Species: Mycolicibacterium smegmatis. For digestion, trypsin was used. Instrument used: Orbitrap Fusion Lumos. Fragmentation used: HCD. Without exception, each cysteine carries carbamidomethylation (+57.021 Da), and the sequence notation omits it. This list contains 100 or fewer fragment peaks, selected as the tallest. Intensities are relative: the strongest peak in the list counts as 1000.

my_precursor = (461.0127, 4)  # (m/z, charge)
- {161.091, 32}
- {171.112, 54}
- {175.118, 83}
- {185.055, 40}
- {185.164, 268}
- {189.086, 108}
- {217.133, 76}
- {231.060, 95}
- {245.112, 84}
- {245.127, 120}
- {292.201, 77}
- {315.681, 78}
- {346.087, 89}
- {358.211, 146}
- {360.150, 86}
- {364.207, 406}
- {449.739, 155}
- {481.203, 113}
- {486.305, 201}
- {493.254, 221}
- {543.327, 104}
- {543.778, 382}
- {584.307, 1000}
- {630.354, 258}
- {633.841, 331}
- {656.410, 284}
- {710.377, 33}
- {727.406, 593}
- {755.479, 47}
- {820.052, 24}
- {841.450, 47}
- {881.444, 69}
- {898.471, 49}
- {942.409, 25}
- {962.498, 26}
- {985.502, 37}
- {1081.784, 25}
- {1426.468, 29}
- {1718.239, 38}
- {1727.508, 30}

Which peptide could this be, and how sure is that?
{"AVKPFLVTSGNPPTKER": "confident, 99%"}

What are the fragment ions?
ion	m/z
y11-H2O++	584.307
y6	727.406
y6++	364.207
y10++	543.778
b6	656.410
y5	630.354
y9++	493.254
internal-KPFL	486.305
y8++	449.739
internal-PFL	358.211
internal-PF	245.127
internal-TS	189.086
b5	543.327
internal-TSGN	360.150
y1	175.118
y5++	315.681
internal-PF-CO	217.133
y8-NH3	881.444
b2	171.112
y8	898.471
b7	755.479
y7	841.450
y9	985.502
y6-NH3	710.377
internal-TS-CO	161.091

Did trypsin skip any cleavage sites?
1 missed: after K15.

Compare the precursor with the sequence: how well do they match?
Computed m/z 461.0124, giving +0.5 ppm error.

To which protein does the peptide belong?
succinate dehydrogenase (sdhB, I7G4J1), residues 142 to 158.